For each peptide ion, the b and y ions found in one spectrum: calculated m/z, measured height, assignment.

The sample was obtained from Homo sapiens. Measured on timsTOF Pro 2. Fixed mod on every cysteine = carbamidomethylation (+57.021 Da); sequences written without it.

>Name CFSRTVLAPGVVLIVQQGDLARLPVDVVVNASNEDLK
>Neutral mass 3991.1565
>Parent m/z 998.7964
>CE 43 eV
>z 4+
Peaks
594.813 / 100% b11++
644.348 / 83% b12++
504.266 / 80% y4
751.356 / 80% b6
594.317 / 70% y11++
1062.568 / 54% y20++
1400.772 / 54% b13
989.490 / 49% y9
1247.702 / 49% b23++
1345.762 / 47% b25++
1296.703 / 44% y24++
890.421 / 43% y8
1188.619 / 39% b11
1126.598 / 37% y21++
705.341 / 35% y6
1191.160 / 34% b22++
1240.161 / 32% y23++
END

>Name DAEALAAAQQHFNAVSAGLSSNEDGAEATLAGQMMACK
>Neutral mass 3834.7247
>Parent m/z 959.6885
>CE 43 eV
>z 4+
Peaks
896.379 / 100% y8
571.272 / 78% b6
812.889 / 75% b16++
378.181 / 74% y3
1009.463 / 73% y9
825.342 / 71% y7
555.759 / 70% y10++
768.320 / 67% y6
509.221 / 66% y4
307.143 / 65% y2
933.461 / 60% b19++
640.262 / 58% y5
627.299 / 57% b12++
713.346 / 56% b8
1070.969 / 56% y21++
1263.578 / 54% b26++
1181.548 / 53% y11
1310.590 / 53% y12
691.317 / 49% y13++
876.919 / 48% b18++
1235.056 / 47% y25++
387.151 / 45% b4
841.405 / 43% b9
719.828 / 40% y14++
1110.510 / 40% y10
719.839 / 38% b14++
1020.493 / 36% b21++
1106.522 / 36% b11
500.235 / 34% b5
642.309 / 34% b7
769.373 / 32% b15++
1438.649 / 32% y14
1253.591 / 25% b12
1537.739 / 23% b15
985.916 / 19% y19++
1292.078 / 5% y26++
END

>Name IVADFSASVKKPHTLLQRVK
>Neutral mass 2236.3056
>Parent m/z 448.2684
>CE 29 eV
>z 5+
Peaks
857.557 / 100% y7
803.002 / 96% y14++
674.433 / 87% y11++
643.425 / 67% y5
530.341 / 66% y4
546.338 / 55% y9++
846.518 / 53% y15++
723.967 / 52% y12++
994.616 / 45% y8
610.385 / 38% y10++
1347.858 / 31% y11
546.292 / 30% b5
756.509 / 25% y6
1219.763 / 23% y10
1091.668 / 17% y9
497.811 / 5% y8++
END

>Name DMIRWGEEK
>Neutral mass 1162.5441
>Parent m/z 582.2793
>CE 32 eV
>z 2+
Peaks
360.159 / 100% b3
516.260 / 80% b4
276.155 / 68% y2
462.219 / 68% y4
759.361 / 65% b6
247.075 / 53% b2
888.403 / 52% b7
804.400 / 45% y6
648.299 / 44% y5
702.339 / 37% b5
1017.446 / 36% b8
917.484 / 34% y7
END

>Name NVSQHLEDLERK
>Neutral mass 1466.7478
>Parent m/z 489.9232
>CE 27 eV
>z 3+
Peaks
627.826 / 100% y10++
520.280 / 87% y8++
1039.553 / 60% y8
677.360 / 57% y11++
584.309 / 49% y9++
545.341 / 40% y4
462.215 / 39% b8++
789.410 / 38% y6
902.494 / 38% y7
1036.506 / 22% b9
660.367 / 20% y5
END